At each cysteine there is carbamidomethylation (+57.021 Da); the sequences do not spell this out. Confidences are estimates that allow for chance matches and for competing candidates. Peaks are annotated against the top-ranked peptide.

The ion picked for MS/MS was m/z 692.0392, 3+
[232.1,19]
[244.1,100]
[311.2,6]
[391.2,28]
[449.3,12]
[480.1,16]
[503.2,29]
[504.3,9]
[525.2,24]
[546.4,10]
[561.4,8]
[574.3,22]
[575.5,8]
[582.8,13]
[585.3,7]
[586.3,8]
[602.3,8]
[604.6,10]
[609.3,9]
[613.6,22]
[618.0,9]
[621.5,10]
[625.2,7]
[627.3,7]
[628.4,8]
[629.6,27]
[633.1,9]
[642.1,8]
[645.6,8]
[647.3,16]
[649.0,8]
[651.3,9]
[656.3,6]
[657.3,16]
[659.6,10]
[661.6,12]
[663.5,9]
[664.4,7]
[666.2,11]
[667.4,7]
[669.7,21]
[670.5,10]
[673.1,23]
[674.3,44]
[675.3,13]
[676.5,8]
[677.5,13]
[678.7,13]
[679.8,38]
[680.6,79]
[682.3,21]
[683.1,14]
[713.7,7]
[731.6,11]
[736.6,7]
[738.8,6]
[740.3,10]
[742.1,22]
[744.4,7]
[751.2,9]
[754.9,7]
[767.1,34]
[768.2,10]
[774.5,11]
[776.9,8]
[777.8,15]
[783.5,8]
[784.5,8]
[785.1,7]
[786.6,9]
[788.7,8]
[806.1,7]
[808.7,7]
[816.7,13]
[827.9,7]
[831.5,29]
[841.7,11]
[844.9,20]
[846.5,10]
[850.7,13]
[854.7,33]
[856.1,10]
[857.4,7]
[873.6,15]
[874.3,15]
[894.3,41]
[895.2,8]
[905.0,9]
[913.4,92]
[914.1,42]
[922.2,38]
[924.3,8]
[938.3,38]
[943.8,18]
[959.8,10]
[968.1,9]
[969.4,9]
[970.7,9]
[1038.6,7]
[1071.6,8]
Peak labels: y2 (232.1) | y5 (503.2) | y6 (574.3) | y8 (774.5) | y9 (831.5) | y13^2 (674.3) | y14^2 (731.6) | y15^2 (767.1) | y16^2 (816.7) | y17^2 (873.6) | y18^2 (938.3) | b14^2 (751.2) | b15^2 (786.6) | b18^2 (922.2) | b3-H2O (311.2) | b8-NH3 (857.4) | y5 isotope (504.3) | y6 isotope (575.5)
ID: QAENVANFLKKGSLAGVDGR
Estimated confidence: high
PTMs: none | Cleavages seen: 11 of 19 | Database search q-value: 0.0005 | Protein: Single-stranded DNA-binding protein A (ssbA, P37455) | Organism: Bacillus subtilis | Precursor neutral mass: 2073.096 Da

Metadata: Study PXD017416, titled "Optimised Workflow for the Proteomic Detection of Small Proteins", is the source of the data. Source organism: Bacillus subtilis subsp. subtilis str. 168. Recorded for this sample: strain: 168 trp+; material: cells (intracellular proteins); extract: Arg-C digest; method: LTQ Orbitrap Elite, CID. The fragments were produced by CID. Fragment masses are of low resolution, good to about 0.5 m/z.